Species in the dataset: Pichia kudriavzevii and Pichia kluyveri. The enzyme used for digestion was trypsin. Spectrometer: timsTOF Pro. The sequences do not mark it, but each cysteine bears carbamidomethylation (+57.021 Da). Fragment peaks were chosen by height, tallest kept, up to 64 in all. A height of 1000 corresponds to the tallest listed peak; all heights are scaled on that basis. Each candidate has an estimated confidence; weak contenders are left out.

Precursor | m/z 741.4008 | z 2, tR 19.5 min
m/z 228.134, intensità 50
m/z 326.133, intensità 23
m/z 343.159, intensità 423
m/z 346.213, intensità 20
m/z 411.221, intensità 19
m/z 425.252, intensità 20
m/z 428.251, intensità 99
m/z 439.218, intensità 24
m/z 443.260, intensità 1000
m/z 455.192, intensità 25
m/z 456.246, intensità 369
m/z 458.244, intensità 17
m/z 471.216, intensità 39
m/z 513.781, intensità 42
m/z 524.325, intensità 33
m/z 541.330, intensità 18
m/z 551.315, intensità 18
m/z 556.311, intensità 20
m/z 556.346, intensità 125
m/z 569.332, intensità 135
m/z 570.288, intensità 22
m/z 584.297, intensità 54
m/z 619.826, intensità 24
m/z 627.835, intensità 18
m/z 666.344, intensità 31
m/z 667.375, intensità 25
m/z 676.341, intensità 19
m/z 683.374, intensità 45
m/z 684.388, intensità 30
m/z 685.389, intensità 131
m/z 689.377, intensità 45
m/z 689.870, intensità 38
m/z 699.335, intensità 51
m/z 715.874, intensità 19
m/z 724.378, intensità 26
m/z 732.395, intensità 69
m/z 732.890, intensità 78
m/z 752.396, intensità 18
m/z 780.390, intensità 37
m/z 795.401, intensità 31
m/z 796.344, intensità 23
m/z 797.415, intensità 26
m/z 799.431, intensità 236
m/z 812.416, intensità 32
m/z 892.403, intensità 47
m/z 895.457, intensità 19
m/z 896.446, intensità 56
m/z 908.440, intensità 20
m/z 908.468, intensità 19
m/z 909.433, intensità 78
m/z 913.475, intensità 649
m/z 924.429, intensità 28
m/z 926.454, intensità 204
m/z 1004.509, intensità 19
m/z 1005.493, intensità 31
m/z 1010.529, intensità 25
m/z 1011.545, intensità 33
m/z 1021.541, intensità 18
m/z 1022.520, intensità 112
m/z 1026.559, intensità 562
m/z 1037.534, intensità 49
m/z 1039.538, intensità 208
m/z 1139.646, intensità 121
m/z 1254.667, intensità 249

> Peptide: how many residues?
Residue count: 13.

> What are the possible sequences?
NIDIINNEIPQAK [0.99]

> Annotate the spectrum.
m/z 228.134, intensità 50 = b2+
m/z 326.133, intensità 23 = b3-NH3+
m/z 343.159, intensità 423 = b3+
m/z 346.213, intensità 20 = y3+
m/z 411.221, intensità 19 = none
m/z 425.252, intensità 20 = y4-H2O+
m/z 428.251, intensità 99 = a4+
m/z 439.218, intensità 24 = b4-NH3+
m/z 443.260, intensità 1000 = y4+
m/z 455.192, intensità 25 = none
m/z 456.246, intensità 369 = b4+
m/z 458.244, intensità 17 = none
m/z 471.216, intensità 39 = none
m/z 513.781, intensità 42 = y9++
m/z 524.325, intensità 33 = none
m/z 541.330, intensità 18 = none
m/z 551.315, intensità 18 = b5-H2O+
m/z 556.311, intensità 20 = none
m/z 556.346, intensità 125 = y5+
m/z 569.332, intensità 135 = b5+
m/z 570.288, intensità 22 = none
m/z 584.297, intensità 54 = none
m/z 619.826, intensità 24 = none
m/z 627.835, intensità 18 = y11++
m/z 666.344, intensità 31 = b6-NH3+
m/z 667.375, intensità 25 = y6-H2O+
m/z 676.341, intensità 19 = none
m/z 683.374, intensità 45 = b6+
m/z 684.388, intensità 30 = y12++
m/z 685.389, intensità 131 = y6+
m/z 689.377, intensità 45 = none
m/z 689.870, intensità 38 = none
m/z 699.335, intensità 51 = none
m/z 715.874, intensità 19 = none
m/z 724.378, intensità 26 = none
m/z 732.395, intensità 69 = parent-H2O++
m/z 732.890, intensità 78 = parent-NH3++
m/z 752.396, intensità 18 = none
m/z 780.390, intensità 37 = b7-NH3+
m/z 795.401, intensità 31 = none
m/z 796.344, intensità 23 = none
m/z 797.415, intensità 26 = b7+
m/z 799.431, intensità 236 = y7+
m/z 812.416, intensità 32 = none
m/z 892.403, intensità 47 = none
m/z 895.457, intensità 19 = y8-H2O+
m/z 896.446, intensità 56 = y8-NH3+
m/z 908.440, intensità 20 = b8-H2O+
m/z 908.468, intensità 19 = none
m/z 909.433, intensità 78 = b8-NH3+
m/z 913.475, intensità 649 = y8+
m/z 924.429, intensità 28 = none
m/z 926.454, intensità 204 = b8+
m/z 1004.509, intensità 19 = none
m/z 1005.493, intensità 31 = none
m/z 1010.529, intensità 25 = none
m/z 1011.545, intensità 33 = a9+
m/z 1021.541, intensità 18 = b9-H2O+
m/z 1022.520, intensità 112 = b9-NH3+
m/z 1026.559, intensità 562 = y9+
m/z 1037.534, intensità 49 = none
m/z 1039.538, intensità 208 = b9+
m/z 1139.646, intensità 121 = y10+
m/z 1254.667, intensità 249 = y11+

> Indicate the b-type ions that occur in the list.
b2, b3, b4, b5, b6, b7, b8 and b9.